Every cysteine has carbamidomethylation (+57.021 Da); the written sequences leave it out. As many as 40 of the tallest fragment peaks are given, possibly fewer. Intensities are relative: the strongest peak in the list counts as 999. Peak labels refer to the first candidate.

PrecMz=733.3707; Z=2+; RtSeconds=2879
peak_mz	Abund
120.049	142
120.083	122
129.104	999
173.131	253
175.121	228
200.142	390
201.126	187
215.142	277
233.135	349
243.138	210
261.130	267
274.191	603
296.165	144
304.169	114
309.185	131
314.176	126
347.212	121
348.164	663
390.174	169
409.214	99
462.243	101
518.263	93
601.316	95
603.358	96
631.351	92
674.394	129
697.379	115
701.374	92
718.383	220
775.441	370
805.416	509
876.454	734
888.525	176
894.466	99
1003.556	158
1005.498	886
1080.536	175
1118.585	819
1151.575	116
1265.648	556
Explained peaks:
y9	1005.498
y10	1118.585
y8	876.454
b3	348.164
y2	274.191
y7	805.416
internal LM[Oxidation]-CO	233.135
internal IE-CO	215.142
internal LM[Oxidation]	261.130
a2	173.131
y1	175.121
y6	718.383
internal IE	243.138
b2	201.126
internal M[Oxidation]IE	390.174
internal IEA-H2O	296.165
internal IEA	314.176
y4	518.263
y5	631.351
prec-CH4SO++	701.374
Best hit: SLM[Oxidation]IEASSIEDVR
Estimated confidence: high
Alternative assignments: none close
Modifications: oxidation on M3 | Monoisotopic mass: 1464.7130 Da | Precursor error: +9.4 ppm | Explained intensity: 62% | Backbone bonds with an ion: 10 of 12 | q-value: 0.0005 | Neutral mass: 1464.727 Da
Probably co-isolated: AKFDDITASLVER, charge 2, m/z 732.90; its peaks: b2 200.142, b3 347.212, b4 462.243, y5 603.358, y6 674.394, y7 775.441, y8 888.525, y9 1003.556, y11 1265.648

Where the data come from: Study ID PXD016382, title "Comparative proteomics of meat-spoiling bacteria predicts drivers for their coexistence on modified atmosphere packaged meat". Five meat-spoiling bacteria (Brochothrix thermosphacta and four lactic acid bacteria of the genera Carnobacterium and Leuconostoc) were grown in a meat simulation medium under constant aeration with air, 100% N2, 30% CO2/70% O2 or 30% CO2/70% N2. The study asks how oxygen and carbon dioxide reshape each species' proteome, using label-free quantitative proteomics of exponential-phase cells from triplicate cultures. Sample conditions: material: bacterial cells; medium: meat simulation medium; time: exponential growth phase. Digest: trypsin. How were the spectra acquired? On Q Exactive HF-X, using HCD.